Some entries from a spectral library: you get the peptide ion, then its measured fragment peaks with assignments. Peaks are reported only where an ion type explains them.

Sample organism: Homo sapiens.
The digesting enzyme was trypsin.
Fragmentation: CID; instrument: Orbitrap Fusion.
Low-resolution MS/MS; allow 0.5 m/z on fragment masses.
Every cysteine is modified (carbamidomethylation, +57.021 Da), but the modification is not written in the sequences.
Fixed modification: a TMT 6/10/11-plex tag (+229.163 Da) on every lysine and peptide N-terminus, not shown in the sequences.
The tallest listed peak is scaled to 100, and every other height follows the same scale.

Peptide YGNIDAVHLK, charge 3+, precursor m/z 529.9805
313.89	91	y3 2+
363.37	8	y4 2+
376.34	100	y1
377.34	9	y1 isotope
396.73	10	b5 2+
398.89	43	y5 2+
489.40	91	y2
490.40	13	y2 isotope
550.50	64	b8 2+
564.31	9	b3
606.96	31	b9 2+
626.42	50	y3
627.43	11	y3 isotope
792.48	47	b5
863.27	28	b6
864.35	9	b6 isotope
Confidence: 99%

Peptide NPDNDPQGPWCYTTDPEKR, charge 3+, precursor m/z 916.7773
266.68	4	y2 2+
344.32	5	b1
379.87	29	y4 2+
532.43	4	y2
556.30	7	b3
758.39	21	y4
759.44	4	y4 isotope
768.45	3	b5-NH3
785.49	60	b5
841.50	5	y11 2+
864.27	51	b6-H2O
869.86	7	y12 2+
982.48	100	y14 2+
1075.49	2	y7
1096.96	8	y16 2+
1203.39	7	y18 2+
Confidence: 99%

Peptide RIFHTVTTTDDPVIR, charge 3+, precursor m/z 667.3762
442.96	4	b5 2+
484.47	53	y4
485.53	7	y4 isotope
492.45	10	b6 2+
593.62	3	b8 2+
599.47	7	y5
646.28	10	b3
701.61	16	b10 2+
750.15	16	b11-H2O 2+
759.15	100	b11 2+
856.91	4	b13 2+
Confidence: 99%

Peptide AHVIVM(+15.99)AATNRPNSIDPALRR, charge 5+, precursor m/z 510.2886
269.20	5	b3 2+
306.92	100	y5 2+
325.90	12	b4 2+
375.53	13	b5 2+
438.29	11	b2
439.41	3	b2 isotope
449.03	18	b6 2+
484.57	15	b7 2+
528.04	14	y14 3+
537.32	11	b3
538.45	3	b3 isotope
551.62	27	y15 3+
612.32	10	y5
633.82	45	y17 3+
646.46	58	b16 3+
650.38	12	b4
651.44	4	b4 isotope
749.38	2	b5
Confidence: 99%